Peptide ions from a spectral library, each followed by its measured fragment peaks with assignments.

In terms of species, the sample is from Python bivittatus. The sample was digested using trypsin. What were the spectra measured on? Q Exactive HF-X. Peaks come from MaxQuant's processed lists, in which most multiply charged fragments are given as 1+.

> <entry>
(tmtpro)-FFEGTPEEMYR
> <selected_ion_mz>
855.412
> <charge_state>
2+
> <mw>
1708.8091
mz:110.072 int:2
mz:116.071 int:1
mz:120.081 int:2 = F immonium
mz:136.076 int:4 = Y immonium
mz:158.092 int:3 = y1-17
mz:175.119 int:15 = y1
mz:227.102 int:4
mz:230.170 int:7
mz:233.180 int:1
mz:305.214 int:6 = cleaved tag
mz:321.155 int:4 = y2-17
mz:323.224 int:2
mz:338.182 int:2 = y2
mz:356.145 int:7 = PEE internal
mz:392.213 int:2
mz:420.241 int:4
mz:424.288 int:5 = a1
mz:451.320 int:2
mz:452.197 int:2 = y3-17
mz:452.283 int:11 = b1
mz:469.223 int:9 = y3
mz:487.186 int:2 = PEEM internal
mz:533.325 int:6
mz:548.373 int:2
mz:571.357 int:1 = a2
mz:598.265 int:10 = y4
mz:599.351 int:4 = b2
mz:628.341 int:4
mz:696.388 int:1
mz:712.384 int:2
mz:728.393 int:6 = b3
mz:783.421 int:2
mz:785.415 int:4 = b4
mz:791.405 int:2
mz:807.332 int:4 = y6-17
mz:824.361 int:8 = y6
mz:842.431 int:1
mz:858.468 int:3 = a5
mz:868.453 int:3 = b5-18
mz:886.463 int:12 = b5
mz:897.464 int:4
mz:982.430 int:17 = y8
mz:1011.506 int:8
mz:1109.570 int:2
mz:1111.473 int:5 = y9
mz:1112.559 int:3 = b7
mz:1190.578 int:2
mz:1241.603 int:3 = b8
mz:1258.540 int:12 = y10
mz:1277.612 int:3
mz:1390.694 int:2
mz:1405.608 int:4
mz:1462.629 int:2
mz:1480.652 int:6
mz:1492.651 int:2
mz:1509.667 int:7
mz:1531.653 int:2
mz:1536.671 int:16
mz:1549.678 int:15
mz:1553.693 int:100
mz:1581.687 int:7
mz:1665.788 int:3
mz:1691.809 int:3
mz:1709.816 int:70 = parent
Match probability: 99%

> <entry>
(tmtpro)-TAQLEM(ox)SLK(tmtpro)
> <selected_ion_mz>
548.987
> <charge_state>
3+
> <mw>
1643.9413
mz:110.072 int:6
mz:120.081 int:2
mz:136.076 int:4
mz:155.118 int:3
mz:167.081 int:2
mz:173.129 int:6
mz:175.119 int:3
mz:189.069 int:2
mz:195.076 int:3
mz:196.061 int:3
mz:197.128 int:3
mz:207.080 int:4 = M(ox)S-28 internal
mz:209.735 int:2
mz:213.087 int:4
mz:217.064 int:4 = M(ox)S-18 internal
mz:230.148 int:3
mz:230.170 int:7
mz:232.177 int:2
mz:233.180 int:5
mz:235.075 int:5 = M(ox)S internal
mz:243.134 int:6 = LE internal
mz:247.666 int:2
mz:259.075 int:6 = EM(ox)-18 internal
mz:264.098 int:2
mz:277.085 int:7 = EM(ox) internal
mz:305.214 int:12 = cleaved tag
mz:323.225 int:5
mz:328.096 int:3
mz:346.107 int:5
mz:388.251 int:3
mz:388.288 int:7
mz:390.304 int:3
mz:406.262 int:13 = b1
mz:418.299 int:10
mz:449.305 int:2 = a2
mz:450.317 int:2
mz:451.320 int:79 = y1
mz:459.289 int:3 = b2-18
mz:461.305 int:2
mz:477.299 int:29 = b2
mz:494.326 int:12
mz:552.368 int:2
mz:564.404 int:24 = y2
mz:577.363 int:9 = a3
mz:604.355 int:2
mz:605.358 int:100 = b3
mz:633.426 int:4 = y3-18
mz:651.436 int:30 = y3
mz:661.421 int:3
mz:673.420 int:2
mz:690.447 int:6 = a4
mz:701.415 int:4 = b4-17
mz:716.464 int:2
mz:718.442 int:37 = b4
mz:734.473 int:14 = y4-64
mz:798.472 int:6 = y4
mz:819.491 int:3 = a5
mz:830.459 int:2 = b5-17
mz:845.504 int:3
mz:847.485 int:25 = b5
mz:863.516 int:3 = y5-64
mz:936.587 int:4
mz:940.602 int:5
mz:1063.541 int:2 = b7-18
Match probability: 99%

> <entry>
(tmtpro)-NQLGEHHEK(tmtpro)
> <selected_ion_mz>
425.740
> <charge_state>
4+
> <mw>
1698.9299
mz:110.072 int:79 = H immonium
mz:115.050 int:3
mz:136.076 int:3
mz:153.111 int:6
mz:156.077 int:5
mz:175.119 int:9
mz:197.128 int:7
mz:210.132 int:9
mz:218.646 int:5
mz:226.082 int:14
mz:229.140 int:7
mz:230.170 int:6
mz:233.180 int:5
mz:247.130 int:5 = HH-28 internal
mz:248.193 int:4
mz:249.099 int:4 = EH-18 internal
mz:251.651 int:6
mz:258.099 int:7
mz:265.649 int:7
mz:267.109 int:15 = EH internal
mz:275.125 int:12 = HH internal
mz:305.214 int:48 = cleaved tag
mz:306.119 int:19 = GEH-18 internal
mz:322.241 int:11
mz:323.225 int:6
mz:324.130 int:29 = GEH internal
mz:374.236 int:4
mz:378.267 int:27
mz:383.908 int:3
mz:388.288 int:5
mz:391.263 int:8 = a1
mz:415.839 int:7
mz:419.257 int:81 = b1
mz:433.195 int:14
mz:433.850 int:6
mz:436.284 int:64
mz:451.320 int:50 = y1
mz:461.189 int:10 = GEHH internal
mz:481.262 int:3
mz:483.260 int:4 = b6-18^2+
mz:492.266 int:3 = b6^2+
mz:519.321 int:19 = a2
mz:530.258 int:6
mz:530.290 int:31 = b2-17
mz:546.313 int:3
mz:547.316 int:79 = b2
mz:557.283 int:5
mz:562.302 int:4
mz:562.352 int:8 = y2-18
mz:580.363 int:59 = y2
mz:590.231 int:9
mz:598.352 int:30
mz:608.244 int:3
mz:717.421 int:100 = b4
mz:850.477 int:7 = parent^2+
mz:854.480 int:48 = y4
mz:879.408 int:3
mz:880.406 int:12
mz:885.424 int:8
mz:1005.507 int:10
mz:1022.534 int:9 = y6-18
mz:1040.544 int:79 = y6
mz:1050.530 int:4
mz:1153.629 int:14 = y7
Match probability: 99%